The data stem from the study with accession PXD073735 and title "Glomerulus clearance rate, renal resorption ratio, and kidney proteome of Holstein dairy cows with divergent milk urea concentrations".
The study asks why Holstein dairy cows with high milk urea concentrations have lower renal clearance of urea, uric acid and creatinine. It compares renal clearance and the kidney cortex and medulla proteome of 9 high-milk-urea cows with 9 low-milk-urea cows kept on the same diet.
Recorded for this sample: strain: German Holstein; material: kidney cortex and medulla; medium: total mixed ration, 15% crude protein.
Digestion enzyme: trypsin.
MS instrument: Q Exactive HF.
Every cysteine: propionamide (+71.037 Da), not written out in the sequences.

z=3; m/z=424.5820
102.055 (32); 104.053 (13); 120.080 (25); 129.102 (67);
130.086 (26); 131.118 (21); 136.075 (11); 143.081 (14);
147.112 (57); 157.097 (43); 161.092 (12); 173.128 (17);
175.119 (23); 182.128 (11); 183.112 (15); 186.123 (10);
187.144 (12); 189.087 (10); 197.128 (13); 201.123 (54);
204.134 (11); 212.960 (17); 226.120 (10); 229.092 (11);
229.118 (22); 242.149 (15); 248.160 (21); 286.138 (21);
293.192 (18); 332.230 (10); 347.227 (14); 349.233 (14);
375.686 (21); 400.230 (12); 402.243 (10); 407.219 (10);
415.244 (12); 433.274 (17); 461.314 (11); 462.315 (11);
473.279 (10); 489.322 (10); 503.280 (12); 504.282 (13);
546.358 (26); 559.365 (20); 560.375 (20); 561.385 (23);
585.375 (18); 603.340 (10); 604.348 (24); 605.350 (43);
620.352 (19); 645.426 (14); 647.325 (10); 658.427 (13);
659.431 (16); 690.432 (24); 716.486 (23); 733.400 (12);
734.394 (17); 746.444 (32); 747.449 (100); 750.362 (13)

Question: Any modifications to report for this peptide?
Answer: Nope.

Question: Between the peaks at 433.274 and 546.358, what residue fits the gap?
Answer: Subtraction gives 113.084, which matches the residue mass of leucine or isoleucine (L/I) (113.084).

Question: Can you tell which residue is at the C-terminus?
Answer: It is lysine (K).

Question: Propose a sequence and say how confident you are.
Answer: VENGGVAVLTGKK [firm]

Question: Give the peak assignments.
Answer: y1 +K = 147.112; y3 +GK = 332.230; y4 +T = 433.274; y5 +L = 546.358; y6 +V = 645.426; b2 +VE = 229.118; y1-H2O = 129.102; y1-NH3 = 130.086; a2 = 201.123; imm E = 102.055

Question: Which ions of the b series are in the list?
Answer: b2.

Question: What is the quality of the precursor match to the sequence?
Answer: Compared with the calculated m/z (424.5821), the error amounts to -0.3 ppm.

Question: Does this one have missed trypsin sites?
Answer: The chain stayed uncut after K12, which makes 1.